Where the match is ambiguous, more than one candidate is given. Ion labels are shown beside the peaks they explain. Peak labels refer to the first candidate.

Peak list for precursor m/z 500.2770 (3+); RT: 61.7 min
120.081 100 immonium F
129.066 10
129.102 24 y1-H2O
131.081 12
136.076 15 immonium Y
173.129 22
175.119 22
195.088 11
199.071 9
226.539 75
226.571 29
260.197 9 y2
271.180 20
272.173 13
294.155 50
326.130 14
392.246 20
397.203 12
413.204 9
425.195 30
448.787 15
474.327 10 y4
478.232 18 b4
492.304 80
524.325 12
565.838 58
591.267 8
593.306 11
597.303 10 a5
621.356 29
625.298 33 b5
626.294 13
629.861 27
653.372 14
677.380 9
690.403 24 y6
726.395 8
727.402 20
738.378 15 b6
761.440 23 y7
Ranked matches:
1) KYDAFLASETLIK | 0.99
Mods: none | Elemental formula: C70H111N15O21 | Calculated mass: 1497.8079 Da | Precursor error: +0.8 ppm | Share of listed intensity explained: 30% | Cleavages seen: 6 of 12

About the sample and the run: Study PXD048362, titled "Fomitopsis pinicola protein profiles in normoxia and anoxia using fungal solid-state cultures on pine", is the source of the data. The biological material was derived from Fomitopsis pinicola. Proteolysis: trypsin. Acquired on Orbitrap Exploris 480.